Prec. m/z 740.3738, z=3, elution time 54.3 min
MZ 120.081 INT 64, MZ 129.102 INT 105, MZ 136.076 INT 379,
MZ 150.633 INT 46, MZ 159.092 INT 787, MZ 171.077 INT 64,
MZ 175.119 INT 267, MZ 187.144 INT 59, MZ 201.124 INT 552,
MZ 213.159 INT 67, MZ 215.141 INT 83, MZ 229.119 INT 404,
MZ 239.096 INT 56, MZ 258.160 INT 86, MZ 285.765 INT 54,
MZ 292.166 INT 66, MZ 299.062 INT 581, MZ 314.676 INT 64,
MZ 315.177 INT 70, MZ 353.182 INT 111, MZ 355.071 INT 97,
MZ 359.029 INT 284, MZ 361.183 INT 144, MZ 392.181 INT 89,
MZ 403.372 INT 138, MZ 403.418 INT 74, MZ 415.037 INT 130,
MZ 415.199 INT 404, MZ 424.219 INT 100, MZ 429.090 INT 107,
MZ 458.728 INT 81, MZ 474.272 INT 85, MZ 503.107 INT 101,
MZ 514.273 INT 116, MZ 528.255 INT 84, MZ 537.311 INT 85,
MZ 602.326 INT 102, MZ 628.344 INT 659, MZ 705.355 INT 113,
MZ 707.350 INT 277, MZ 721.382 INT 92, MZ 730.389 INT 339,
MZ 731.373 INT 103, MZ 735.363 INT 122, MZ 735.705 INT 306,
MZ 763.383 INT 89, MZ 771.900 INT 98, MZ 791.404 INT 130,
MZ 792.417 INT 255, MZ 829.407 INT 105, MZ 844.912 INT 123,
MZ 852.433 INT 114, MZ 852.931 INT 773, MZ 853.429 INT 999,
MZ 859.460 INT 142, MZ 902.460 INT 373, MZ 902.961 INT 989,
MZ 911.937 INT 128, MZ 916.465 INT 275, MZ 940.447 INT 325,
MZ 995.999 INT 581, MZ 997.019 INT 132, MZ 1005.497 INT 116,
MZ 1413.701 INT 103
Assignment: DLWVYKPAQNSWQQLADR as its M+1 isotope
Match confidence: 90%
Molecular formula: C101H148N28O29
Share of listed intensity explained: 43%
Fragment assignments: 853.429 = y14 2+ iso1 | 159.092 = immonium W | 852.931 = y14 2+ | 201.124 = a2 | 415.199 = b3 | 229.119 = b2 | 136.076 = immonium Y | 730.389 = y6 | 707.350 = y12 2+ | 916.465 = y7 | 175.119 = y1 | 361.183 = y3 | 514.273 = b4 | 1413.701 = y12 | 602.326 = y5 | 474.272 = y4 | 458.728 = y7 2+

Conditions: The specimen is from Homo sapiens. The peptide ions were fragmented by HCD.